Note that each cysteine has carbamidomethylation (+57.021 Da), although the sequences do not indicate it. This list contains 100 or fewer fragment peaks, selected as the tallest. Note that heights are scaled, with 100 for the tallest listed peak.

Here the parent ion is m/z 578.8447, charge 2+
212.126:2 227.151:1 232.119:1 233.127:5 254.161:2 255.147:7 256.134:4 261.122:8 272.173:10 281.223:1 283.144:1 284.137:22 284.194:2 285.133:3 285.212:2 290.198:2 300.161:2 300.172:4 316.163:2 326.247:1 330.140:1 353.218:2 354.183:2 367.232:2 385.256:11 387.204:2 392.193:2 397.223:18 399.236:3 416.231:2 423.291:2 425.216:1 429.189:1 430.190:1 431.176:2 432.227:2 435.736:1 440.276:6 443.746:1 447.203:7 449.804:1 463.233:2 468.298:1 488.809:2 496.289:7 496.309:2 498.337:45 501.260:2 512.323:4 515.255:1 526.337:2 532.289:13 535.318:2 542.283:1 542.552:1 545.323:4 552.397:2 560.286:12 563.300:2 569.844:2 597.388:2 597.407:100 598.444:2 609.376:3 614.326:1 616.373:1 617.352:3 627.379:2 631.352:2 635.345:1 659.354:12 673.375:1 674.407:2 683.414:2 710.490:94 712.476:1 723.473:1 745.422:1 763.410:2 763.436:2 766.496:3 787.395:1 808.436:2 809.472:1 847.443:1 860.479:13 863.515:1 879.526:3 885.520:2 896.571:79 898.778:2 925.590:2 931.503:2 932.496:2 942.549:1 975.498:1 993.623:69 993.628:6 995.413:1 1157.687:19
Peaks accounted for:
- 233.127: a(2)
- 254.161: y(2)-H2O
- 255.147: y(2)-NH3
- 261.122: b(2)
- 272.173: y(2)
- 284.137: PW internal
- 300.172: WL internal
- 385.256: y(3)
- 397.223: PWL internal
- 399.236: WLV internal
- 429.189: b(3)-H2O
- 440.276: y(7)-NH3^2+
- 447.203: b(3)
- 496.289: PWLV internal
- 498.337: y(4)
- 512.323: WLVL internal
- 532.289: a(4)
- 560.286: b(4)
- 569.844: precursor-H2O^2+
- 597.407: y(5)
- 609.376: PWLVL internal
- 659.354: b(5)
- 710.490: y(6)
- 885.520: b(7)
- 896.571: y(7)
- 993.623: y(8)
Top candidate: YPWLVLLPR
Confidence: 50%
Alternative assignments: YPWLVLIPR (50%)
Mass alone cannot separate the I and L versions.
Neutral mass: 1155.675 Da

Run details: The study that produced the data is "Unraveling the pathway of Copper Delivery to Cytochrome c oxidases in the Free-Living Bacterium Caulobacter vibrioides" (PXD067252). Derived from Caulobacter vibrioides NA1000. Sample conditions: strain: NA1000; material: whole cells. The digesting enzyme was trypsin. Spectrometer: timsTOF Pro.